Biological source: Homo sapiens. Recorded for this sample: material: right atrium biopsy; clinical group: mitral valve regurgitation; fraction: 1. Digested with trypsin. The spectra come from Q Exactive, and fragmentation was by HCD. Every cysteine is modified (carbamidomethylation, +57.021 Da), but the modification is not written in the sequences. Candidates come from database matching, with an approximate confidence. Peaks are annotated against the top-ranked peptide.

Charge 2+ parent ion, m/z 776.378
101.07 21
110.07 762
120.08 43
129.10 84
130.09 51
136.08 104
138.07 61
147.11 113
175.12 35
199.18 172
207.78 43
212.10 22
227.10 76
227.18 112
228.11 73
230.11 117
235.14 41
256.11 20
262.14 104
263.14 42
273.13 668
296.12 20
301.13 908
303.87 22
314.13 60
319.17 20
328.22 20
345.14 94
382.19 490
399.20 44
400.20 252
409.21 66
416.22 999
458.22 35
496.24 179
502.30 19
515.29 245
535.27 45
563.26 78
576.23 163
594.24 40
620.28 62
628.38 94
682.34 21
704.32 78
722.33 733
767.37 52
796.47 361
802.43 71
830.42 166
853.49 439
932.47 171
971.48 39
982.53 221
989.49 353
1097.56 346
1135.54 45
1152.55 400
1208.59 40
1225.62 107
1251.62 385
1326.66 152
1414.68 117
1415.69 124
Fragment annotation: 147.11 is y1, 262.14 is y2, 409.21 is y3, 496.24 is y4, 722.33 is y6, 932.47 is y8, 989.49 is y9, 1152.55 is y10, 1251.62 is y11, 1414.68 is y12, 301.13 is b2, 400.20 is b3, 563.26 is b4, 620.28 is b5, 830.42 is b7, 129.10 is y1-H2O, 130.09 is y1-NH3, 704.32 is y6-H2O, 458.22 is y8-NH3 2+, 971.48 is y9-H2O, 382.19 is b3-H2O, 273.13 is a2, 535.27 is a4, 802.43 is a7, 767.37 is precursor-H2O 2+, 227.10 is int PQ(deam), 235.14 is int YV-CO, 263.14 is int YV, 296.12 is int PQ(deam)S-H2O, 314.13 is int PQ(deam)S, 576.23 is int PQ(deam)SFD, 110.07 is Imm-H, 120.08 is Imm-F, 136.08 is Imm-Y, 1415.69 is y12 isotope
Sequences that fit:
1. HYVYGPLPQ(deam)SFDK: 0.98
Monoisotopic mass: 1550.7405 Da
Explained intensity: 64%
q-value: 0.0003
Protein match: Cytochrome c oxidase subunit 4 isoform 1, mitochondrial (COX4I1, P13073)
Organism: Homo sapiens
Neutral mass: 1550.741 Da